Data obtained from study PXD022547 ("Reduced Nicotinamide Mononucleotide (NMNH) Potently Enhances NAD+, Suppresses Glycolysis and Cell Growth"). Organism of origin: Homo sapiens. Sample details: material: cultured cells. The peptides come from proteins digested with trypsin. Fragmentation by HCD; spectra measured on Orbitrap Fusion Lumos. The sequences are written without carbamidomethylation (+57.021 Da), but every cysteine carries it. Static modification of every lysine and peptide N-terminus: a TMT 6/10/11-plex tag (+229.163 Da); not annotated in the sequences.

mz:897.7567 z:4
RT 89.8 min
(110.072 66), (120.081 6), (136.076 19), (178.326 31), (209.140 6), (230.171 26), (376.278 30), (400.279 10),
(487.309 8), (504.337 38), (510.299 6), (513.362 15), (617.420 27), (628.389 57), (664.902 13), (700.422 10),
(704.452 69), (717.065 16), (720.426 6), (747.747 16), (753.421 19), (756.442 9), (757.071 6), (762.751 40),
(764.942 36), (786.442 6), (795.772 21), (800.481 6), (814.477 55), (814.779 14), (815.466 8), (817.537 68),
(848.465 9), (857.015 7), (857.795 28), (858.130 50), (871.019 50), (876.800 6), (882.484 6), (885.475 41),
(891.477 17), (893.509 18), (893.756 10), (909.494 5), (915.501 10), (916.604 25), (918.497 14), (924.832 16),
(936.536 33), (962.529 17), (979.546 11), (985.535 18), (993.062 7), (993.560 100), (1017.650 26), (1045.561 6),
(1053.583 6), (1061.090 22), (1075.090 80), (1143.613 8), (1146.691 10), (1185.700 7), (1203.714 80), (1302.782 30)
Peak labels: b15++ 993.56 | y9+ 1203.71 | b16++ 1075.09 | y4+ 704.45 | y5+ 817.54 | imm. H 110.07 | b4+ 628.39 | b12++ 814.48 | b13++ 871.02 | b20+++ isotope 858.13 | b17+++ 762.75 | y2+ 504.34 | b11++ 764.94 | b14++ 936.54 | y10+ 1302.78 | y1+ 376.28 | b20+++ 857.80 | y3+ 617.42 | whole tag 230.17 | y7+ 1017.65 | y6+ 916.60 | b18+++ 795.77 | imm. Y 136.08 | p-NH3++++ 893.51 | b21+++ 891.48 | b3+ 513.36 | b19+++ 814.78 | b9++ 664.90 | y8+ 1146.69 | y14-H2O++ 915.50 | b10++ 700.42 | b2+ 400.28 | p-NH3++++ isotope 893.76 | b6+ 756.44 | b17++ 1143.61 | y2-NH3+ 487.31 | y9-H2O+ 1185.70 | y11++ 720.43
Shortlist:
1) GLLN(+0.98)GASQKAEVIMNYHVGETVLSLQK (0.99)
Modifications: deamidation on N4
Molecular formula: C151[13C]12H270N37[15N]3O47S
Calculated monoisotopic mass: 3587.0001 Da
Mass error: -0.7 ppm
Matched intensity: 79%
Bond coverage: 22 of 26
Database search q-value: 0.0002
Source protein: Splicing factor 3B subunit 3 (SF3B3, Q15393)
Species: Homo sapiens
Observed mass: 3586.998 Da
Residues whose order the peaks leave open: G1-L2, G5-A6, S7-K9